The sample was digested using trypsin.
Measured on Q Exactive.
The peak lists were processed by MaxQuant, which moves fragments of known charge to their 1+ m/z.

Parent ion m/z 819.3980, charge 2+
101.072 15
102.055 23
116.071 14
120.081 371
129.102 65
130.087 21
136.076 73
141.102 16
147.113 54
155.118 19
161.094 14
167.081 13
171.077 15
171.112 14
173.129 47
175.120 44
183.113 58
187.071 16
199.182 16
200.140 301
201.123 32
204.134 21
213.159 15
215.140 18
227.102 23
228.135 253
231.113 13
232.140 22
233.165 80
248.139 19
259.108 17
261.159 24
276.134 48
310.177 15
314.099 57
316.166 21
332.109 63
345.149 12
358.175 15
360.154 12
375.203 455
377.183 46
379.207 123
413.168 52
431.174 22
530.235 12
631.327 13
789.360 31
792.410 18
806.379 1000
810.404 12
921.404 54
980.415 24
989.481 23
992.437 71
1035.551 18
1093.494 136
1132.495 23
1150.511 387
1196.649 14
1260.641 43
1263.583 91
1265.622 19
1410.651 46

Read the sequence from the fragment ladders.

With m/z 819.3980 and charge 2+, the precursor has a neutral mass of 1636.781 Da.

y series, reading in from the C-terminus, initial value water plus a proton (19.018):
y1 175.120: +156.102 = R
y2 232.140: +57.020 = G
y3 379.207: +147.067 = F
y? 806.379: +427.172 = a gap of unknown composition
y? 921.404: +115.025 = D
y? 992.437: +71.033 = A
y? 1093.494: +101.057 = T
y? 1150.511: +57.017 = G
y? 1263.583: +113.072 = L/I
y? 1410.651: +147.068 = F
Delta (MH+ - last y): 227.14 = a mass that would fit A + R, or L/I + N, or Q + V

b series, N-terminal residue first, counted from a proton (1.007):
b2 228.135: +227.128 = a mass that would fit A + R, or L/I + N, or Q + V
b3 375.203: +147.068 = F

These singly charged ions give only part of the sequence: (227.128 Da)FLGTAD(427.172 Da)FGR. Read L as L or I.

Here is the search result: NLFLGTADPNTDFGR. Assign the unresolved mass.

227.128 Da is NL, whose residues add up to 227.127.
427.172 Da is PNTD, whose residues add up to 427.170.
The peptide's calculated mass is 1636.785 Da.

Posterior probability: 99%
Annotated peaks:
- y7, 806.38
- b3, 375.20
- y11, 1150.51
- immonium F, 120.08
- a2, 200.14
- b2, 228.14
- y10, 1093.49
- y3, 379.21
- y12, 1263.58
- internal LF-28, 233.17
- y9, 992.44
- y8, 921.40
- y13, 1410.65
- y1, 175.12
- y7-17, 789.36
- internal LF, 261.16
- y11-18, 1132.50
- y2, 232.14
- internal AD, 187.07
- b3-17, 358.18
- internal LG, 171.11
- prec-18^2, 810.40